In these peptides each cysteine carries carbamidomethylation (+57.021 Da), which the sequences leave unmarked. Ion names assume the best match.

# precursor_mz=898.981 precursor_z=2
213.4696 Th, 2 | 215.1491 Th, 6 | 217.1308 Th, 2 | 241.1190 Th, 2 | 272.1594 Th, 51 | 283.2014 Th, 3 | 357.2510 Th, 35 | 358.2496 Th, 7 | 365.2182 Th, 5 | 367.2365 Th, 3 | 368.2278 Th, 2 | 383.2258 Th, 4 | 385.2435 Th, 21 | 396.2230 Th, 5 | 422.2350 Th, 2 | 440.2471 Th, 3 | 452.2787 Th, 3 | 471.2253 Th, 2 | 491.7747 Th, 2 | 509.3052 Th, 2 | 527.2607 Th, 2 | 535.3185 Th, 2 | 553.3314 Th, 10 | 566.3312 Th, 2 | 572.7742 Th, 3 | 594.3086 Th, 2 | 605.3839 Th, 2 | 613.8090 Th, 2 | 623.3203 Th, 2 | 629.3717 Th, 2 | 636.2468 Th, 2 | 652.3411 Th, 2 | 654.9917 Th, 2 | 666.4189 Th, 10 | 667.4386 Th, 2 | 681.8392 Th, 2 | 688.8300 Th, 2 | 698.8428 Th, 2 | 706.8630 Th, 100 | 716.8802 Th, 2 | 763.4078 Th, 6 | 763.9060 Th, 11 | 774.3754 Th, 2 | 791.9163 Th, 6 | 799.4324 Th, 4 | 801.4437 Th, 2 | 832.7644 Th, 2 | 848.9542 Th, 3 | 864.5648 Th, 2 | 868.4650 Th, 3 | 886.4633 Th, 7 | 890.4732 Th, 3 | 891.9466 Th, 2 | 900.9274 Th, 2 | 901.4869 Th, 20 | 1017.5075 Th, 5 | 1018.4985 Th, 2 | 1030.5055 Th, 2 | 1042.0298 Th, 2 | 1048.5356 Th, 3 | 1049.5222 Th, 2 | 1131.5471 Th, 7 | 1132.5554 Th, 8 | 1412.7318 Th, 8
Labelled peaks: b_3 = 272.16, a_4 = 357.25, y_3 = 365.22, b_4-H2O = 367.24, b_4 = 385.24, PAIN internal = 396.22, PAINM internal = 527.26, b_6-H2O = 535.32, b_6 = 553.33, y_11-H2O(2+) = 613.81, b_7 = 666.42, y_13(2+) = 706.86, y_14(2+) = 763.41, y_14(2+) isotope = 763.91, y_15(2+) = 791.92, y_7 = 799.43, y_8 = 886.46, precursor-NH3(2+) = 890.47, y_9 = 1017.51, y_10 = 1131.55, y_10 isotope = 1132.56, y_13 = 1412.73
Putative IDs:
- TIGLPAINMSSSFIFAK 99%
Formula: C83H133N19O23S
Cleavages seen: 9 of 16
Order not shown by the fragments: T1-I2, P5-A6, S11-I14, F15-K17

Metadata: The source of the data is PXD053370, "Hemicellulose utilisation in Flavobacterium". Material from Flavobacterium sp. F52 was analysed. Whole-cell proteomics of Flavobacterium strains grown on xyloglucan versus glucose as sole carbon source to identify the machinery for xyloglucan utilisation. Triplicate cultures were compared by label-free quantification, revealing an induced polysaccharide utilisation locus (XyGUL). Recorded for this sample: strain: DSM2064 (UW101); material: whole cells; medium: minimal A medium with xyloglucan. Proteins were cut into peptides with trypsin. Data were collected on Orbitrap Fusion.